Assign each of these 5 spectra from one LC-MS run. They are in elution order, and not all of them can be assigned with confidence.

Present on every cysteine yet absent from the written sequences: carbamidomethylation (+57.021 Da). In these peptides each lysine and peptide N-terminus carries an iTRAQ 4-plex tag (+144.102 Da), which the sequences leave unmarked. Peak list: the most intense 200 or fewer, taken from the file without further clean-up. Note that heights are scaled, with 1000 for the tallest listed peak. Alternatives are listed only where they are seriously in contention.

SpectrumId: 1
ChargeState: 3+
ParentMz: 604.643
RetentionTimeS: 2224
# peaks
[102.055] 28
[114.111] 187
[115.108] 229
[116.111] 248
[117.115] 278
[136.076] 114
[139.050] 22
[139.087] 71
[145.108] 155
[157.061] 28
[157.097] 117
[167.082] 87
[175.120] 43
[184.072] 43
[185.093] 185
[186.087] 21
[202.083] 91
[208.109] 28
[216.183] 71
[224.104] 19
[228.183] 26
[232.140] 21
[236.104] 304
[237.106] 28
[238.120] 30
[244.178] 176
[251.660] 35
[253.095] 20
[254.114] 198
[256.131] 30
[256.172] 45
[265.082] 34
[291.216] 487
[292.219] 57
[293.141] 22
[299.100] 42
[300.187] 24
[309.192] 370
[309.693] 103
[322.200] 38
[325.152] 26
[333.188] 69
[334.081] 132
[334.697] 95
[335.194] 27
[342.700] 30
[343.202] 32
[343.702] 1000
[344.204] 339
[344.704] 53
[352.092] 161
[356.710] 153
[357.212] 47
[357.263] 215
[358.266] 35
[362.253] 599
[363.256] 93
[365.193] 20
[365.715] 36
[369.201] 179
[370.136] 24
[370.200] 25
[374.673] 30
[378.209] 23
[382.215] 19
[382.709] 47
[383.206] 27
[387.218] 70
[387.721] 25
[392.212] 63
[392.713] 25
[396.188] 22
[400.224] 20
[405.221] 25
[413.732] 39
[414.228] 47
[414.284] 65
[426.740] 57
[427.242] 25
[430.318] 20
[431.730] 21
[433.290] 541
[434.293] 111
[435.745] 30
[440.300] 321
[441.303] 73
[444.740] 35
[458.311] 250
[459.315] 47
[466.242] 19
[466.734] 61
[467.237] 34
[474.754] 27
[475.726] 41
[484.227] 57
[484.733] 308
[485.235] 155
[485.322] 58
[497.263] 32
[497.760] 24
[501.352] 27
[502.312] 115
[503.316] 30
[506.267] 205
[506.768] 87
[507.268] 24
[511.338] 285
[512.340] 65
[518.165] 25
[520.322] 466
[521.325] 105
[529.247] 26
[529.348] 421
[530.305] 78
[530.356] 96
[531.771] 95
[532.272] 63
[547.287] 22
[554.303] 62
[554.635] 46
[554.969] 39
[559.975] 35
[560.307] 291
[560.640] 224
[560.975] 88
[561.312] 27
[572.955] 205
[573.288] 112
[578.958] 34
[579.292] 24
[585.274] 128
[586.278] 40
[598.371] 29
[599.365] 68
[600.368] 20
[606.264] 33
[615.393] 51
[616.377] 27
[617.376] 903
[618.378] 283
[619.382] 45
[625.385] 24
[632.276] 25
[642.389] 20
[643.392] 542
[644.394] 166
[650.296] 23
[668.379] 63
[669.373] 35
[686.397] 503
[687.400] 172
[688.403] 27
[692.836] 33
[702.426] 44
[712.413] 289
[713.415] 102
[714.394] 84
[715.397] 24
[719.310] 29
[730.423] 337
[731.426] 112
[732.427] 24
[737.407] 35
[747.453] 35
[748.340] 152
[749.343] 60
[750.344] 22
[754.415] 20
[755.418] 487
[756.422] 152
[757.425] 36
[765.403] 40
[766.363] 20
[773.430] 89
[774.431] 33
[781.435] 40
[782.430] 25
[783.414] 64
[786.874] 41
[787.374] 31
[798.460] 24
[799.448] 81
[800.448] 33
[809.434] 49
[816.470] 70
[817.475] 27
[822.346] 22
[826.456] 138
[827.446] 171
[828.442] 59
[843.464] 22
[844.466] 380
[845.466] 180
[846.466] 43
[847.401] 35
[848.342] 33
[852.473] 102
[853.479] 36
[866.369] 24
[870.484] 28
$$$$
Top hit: VLTANSNPSS(+79.97)PSAAK
Confidence: 0.95
Modifications: phosphorylation on S10 | Protein: MRG/MORF4L-binding protein (MRGBP, Q9NV56)
Marked peaks:
ion	m/z
reporter	114.11
reporter	115.11
reporter	116.11
reporter	117.12
cleaved tag	145.11
int(PS-28)	157.10
int(PS-18)	167.08
int(NS-18)	184.07
int(PS)	185.09
int(AN)	186.09
int(NS)	202.08
a1	216.18
int(PSA-18)	238.12
b1	244.18
y4-18(2+)	251.66
int(PSA)	256.13
y1	291.22
y1 M+1	292.22
y5-18(2+)	300.19
y5(2+)	309.19
y5(2+) M+1	309.69
int(PSS(+79.97)-18)	334.08
y6-98(2+)	343.70
y6-98(2+) M+1	344.20
y6-98(2+) M+2	344.70
int(PSS(+79.97))	352.09
b2	357.26
b2 M+1	358.27
y2	362.25
y2 M+1	363.26
y7-98(2+)	387.22
y7-98(2+) M+1	387.72
a3	430.32
y3	433.29
y3 M+1	434.29
y8-98(2+)	435.75
b3-18	440.30
b3-18 M+1	441.30
b3	458.31
b3 M+1	459.32
y8-18(2+)	475.73
y8(2+)	484.73
y8(2+) M+1	485.24
a4	501.35
y4-18	502.31
y4-18 M+1	503.32
b4-18	511.34
b4-18 M+1	512.34
y4	520.32
y4 M+1	521.33
b4	529.35
b4 M+1	530.36
y10(2+)	585.27
y5-18	599.37
y5-18 M+1	600.37
a5	615.39
y5	617.38
y5 M+1	618.38
y5 M+2	619.38
b5-18	625.39
b5	643.39
b5 M+1	644.39
y6-98	686.40
y6-98 M+1	687.40
y6-98 M+2	688.40
a6	702.43
b6-18	712.41
b6-18 M+1	713.42
b6	730.42
b6 M+1	731.43
b6 M+2	732.43
y6-18	766.36
y7-98	773.43
y7-98 M+1	774.43
a7	816.47
a7 M+1	817.48
b7-18	826.46
b7-17	827.45
b7-17 M+1	828.44
b7	844.47
b7 M+1	845.47
b7 M+2	846.47
y8-98	870.48

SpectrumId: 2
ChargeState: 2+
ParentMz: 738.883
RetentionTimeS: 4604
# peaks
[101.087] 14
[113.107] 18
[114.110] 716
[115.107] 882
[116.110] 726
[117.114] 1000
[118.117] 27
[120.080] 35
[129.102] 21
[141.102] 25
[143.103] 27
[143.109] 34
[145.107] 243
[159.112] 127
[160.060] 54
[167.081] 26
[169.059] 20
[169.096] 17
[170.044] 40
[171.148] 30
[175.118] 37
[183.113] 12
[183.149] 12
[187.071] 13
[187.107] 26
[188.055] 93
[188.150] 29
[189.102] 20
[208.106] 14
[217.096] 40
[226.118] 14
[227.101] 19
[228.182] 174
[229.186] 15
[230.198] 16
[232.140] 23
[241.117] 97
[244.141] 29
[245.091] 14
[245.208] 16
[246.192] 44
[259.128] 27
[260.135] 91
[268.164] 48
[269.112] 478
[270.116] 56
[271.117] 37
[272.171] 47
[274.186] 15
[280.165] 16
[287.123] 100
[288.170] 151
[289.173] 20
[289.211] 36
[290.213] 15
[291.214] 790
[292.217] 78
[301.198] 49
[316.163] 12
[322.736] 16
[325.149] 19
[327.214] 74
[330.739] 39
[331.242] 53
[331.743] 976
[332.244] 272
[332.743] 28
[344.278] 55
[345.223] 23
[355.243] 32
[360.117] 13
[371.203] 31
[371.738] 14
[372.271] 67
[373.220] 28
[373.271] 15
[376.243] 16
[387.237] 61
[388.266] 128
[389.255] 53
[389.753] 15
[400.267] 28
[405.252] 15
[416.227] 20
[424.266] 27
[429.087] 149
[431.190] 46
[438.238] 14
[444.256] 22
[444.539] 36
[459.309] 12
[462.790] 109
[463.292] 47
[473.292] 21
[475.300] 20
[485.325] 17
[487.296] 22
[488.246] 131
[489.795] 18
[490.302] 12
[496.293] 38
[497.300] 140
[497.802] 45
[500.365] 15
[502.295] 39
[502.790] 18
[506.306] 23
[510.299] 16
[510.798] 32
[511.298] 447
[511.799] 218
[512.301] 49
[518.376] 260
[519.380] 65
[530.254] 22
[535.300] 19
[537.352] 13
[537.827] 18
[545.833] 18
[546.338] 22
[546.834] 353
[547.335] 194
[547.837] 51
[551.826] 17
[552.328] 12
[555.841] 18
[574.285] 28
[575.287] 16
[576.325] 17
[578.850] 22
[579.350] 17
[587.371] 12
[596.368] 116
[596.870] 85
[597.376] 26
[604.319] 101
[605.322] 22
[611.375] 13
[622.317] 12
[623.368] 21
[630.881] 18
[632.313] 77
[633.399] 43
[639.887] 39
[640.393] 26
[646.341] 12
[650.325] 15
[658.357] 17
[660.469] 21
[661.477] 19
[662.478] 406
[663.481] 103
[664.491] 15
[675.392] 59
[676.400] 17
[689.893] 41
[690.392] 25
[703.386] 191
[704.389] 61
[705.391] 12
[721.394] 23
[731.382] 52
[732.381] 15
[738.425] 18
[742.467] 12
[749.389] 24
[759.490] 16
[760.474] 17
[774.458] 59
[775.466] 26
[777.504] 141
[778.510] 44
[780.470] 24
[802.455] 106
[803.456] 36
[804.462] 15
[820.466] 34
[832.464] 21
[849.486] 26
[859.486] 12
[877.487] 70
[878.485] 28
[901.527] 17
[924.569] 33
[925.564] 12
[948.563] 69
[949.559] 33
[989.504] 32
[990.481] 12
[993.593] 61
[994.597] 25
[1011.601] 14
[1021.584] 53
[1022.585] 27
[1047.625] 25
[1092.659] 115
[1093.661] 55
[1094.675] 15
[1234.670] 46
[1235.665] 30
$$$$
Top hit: none found

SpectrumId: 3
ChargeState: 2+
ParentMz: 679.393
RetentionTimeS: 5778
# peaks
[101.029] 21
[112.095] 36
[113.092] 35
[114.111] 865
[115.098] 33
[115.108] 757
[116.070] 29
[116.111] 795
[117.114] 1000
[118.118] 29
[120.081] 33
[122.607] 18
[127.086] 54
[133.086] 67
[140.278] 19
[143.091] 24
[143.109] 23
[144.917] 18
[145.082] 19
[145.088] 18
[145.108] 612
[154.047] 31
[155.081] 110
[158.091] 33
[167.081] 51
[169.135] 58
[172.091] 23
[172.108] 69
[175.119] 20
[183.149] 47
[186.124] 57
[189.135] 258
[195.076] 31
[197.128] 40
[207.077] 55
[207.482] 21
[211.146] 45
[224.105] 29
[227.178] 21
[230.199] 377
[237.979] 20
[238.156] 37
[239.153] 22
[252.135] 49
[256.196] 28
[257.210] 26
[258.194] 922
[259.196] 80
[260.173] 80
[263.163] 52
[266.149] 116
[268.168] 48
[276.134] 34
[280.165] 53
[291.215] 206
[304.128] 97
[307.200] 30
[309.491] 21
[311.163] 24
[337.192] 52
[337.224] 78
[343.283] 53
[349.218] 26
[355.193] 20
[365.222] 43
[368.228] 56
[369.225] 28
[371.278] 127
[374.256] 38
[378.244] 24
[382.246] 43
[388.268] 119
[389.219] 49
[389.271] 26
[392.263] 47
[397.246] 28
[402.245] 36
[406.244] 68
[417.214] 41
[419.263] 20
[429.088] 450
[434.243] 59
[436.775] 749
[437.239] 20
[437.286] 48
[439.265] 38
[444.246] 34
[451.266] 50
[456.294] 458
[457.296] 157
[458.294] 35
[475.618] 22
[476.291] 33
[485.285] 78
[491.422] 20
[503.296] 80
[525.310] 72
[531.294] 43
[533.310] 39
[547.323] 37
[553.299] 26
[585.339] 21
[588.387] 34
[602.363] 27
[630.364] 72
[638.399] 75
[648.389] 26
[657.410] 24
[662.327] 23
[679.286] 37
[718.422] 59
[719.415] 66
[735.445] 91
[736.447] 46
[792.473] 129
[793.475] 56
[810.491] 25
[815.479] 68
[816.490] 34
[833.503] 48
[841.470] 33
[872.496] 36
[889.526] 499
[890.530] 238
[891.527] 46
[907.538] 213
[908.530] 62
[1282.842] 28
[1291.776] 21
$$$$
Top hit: unidentified

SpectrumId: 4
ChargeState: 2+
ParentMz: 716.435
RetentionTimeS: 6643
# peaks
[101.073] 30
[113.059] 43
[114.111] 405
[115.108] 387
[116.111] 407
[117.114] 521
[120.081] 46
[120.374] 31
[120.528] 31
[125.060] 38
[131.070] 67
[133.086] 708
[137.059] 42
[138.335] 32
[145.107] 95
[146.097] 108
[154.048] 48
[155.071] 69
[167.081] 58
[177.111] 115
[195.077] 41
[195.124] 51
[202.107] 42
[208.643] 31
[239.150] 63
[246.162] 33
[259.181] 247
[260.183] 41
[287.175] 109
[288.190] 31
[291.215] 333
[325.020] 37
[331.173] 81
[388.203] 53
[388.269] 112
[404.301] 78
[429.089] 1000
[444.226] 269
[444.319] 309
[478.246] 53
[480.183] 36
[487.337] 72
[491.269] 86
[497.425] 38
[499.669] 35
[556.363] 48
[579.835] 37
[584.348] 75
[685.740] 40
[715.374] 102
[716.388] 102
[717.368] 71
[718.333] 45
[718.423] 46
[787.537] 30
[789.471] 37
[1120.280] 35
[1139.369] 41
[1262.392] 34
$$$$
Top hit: none found

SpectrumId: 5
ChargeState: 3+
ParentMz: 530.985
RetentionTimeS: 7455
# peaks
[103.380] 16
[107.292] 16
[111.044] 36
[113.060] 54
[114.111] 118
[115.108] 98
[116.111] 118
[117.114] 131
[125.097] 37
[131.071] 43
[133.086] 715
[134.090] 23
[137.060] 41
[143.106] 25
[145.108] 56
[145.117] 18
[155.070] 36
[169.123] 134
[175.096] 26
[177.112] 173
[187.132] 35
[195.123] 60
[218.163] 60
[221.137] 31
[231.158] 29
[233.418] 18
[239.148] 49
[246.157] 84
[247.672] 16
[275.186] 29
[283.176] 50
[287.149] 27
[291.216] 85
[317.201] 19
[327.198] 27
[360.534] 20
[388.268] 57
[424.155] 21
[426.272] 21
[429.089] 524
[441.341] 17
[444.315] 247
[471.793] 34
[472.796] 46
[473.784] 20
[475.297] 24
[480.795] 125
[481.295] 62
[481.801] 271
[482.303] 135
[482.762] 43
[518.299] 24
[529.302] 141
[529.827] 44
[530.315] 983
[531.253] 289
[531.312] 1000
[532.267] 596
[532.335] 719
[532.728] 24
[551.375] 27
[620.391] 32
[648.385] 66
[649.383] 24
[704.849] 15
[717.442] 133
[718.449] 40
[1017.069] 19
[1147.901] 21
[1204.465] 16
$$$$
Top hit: not identified

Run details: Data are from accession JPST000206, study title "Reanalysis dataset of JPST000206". Sample from Homo sapiens. The sample: strain: HCT116; material: cells; extract: IMAC phosphopeptide enrichment; itraq mix: metastatic clone (116, 117) and non-metastatic parent clone (114, 115). For digestion, trypsin was used. MS instrument: LTQ Orbitrap Velos.